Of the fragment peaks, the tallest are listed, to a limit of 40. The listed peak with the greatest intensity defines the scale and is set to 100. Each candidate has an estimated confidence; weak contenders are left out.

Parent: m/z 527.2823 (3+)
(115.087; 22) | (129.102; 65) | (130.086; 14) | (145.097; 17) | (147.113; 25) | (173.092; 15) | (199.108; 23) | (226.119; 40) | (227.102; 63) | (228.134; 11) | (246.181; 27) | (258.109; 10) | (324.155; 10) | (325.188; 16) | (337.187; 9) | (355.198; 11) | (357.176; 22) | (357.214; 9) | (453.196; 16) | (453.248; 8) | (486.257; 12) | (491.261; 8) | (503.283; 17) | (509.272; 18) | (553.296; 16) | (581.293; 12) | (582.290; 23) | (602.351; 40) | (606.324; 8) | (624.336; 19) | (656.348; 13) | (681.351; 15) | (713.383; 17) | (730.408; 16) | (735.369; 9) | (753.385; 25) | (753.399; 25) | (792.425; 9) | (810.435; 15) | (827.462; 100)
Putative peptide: ATKPEPEPQVQEVK
Assignment confidence: confident, 99%
Chemical formula: C69H114N18O24; Calculated monoisotopic mass: 1578.8253 Da; Explained intensity: 83%; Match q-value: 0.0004; Order not fixed by the main ion series: A1-T2, K3-P6, Q11-E12
Peaks accounted for:
m/z 827.462: y7
m/z 129.102: y1-H2O
m/z 227.102: internal PE
m/z 226.119: internal PQ
m/z 602.351: y5
m/z 246.181: y2
m/z 147.113: y1
m/z 582.290: internal PQVQE
m/z 199.108: internal PE-CO
m/z 357.176: internal VQE
m/z 624.336: b6
m/z 509.272: b5-H2O
m/z 503.283: y4
m/z 713.383: y6-NH3
m/z 145.097: a2
m/z 325.188: internal PQV
m/z 730.408: y6
m/z 453.196: internal PEPE
m/z 810.435: y7-NH3
m/z 173.092: b2
m/z 130.086: y1-NH3
m/z 486.257: y4-NH3
m/z 228.134: internal QV
m/z 355.198: internal KPE
m/z 324.155: internal PEP
m/z 258.109: internal QE
m/z 735.369: b7-H2O
m/z 337.187: internal KPE-H2O
m/z 357.214: y3-H2O
m/z 453.248: internal PQVQ
m/z 606.324: b6-H2O

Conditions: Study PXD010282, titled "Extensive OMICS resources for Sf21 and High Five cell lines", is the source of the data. The study's record names Spodoptera frugiperda and Trichoplusia ni. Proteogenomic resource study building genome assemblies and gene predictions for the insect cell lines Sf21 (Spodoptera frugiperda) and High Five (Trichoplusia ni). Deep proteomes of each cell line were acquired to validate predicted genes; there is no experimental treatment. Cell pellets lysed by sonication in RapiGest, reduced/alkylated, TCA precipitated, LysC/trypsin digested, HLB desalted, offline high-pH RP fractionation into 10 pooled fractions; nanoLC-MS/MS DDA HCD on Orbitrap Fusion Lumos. Sample details: strain: Sf21; material: cells; extract: tryptic peptides, high pH reversed-phase prefractionated; method: MaxQuant Andromeda peak list, HCD FTMS. Protease used: trypsin. Multiply charged fragments may be listed at their singly charged m/z, since the data were charge-deconvoluted.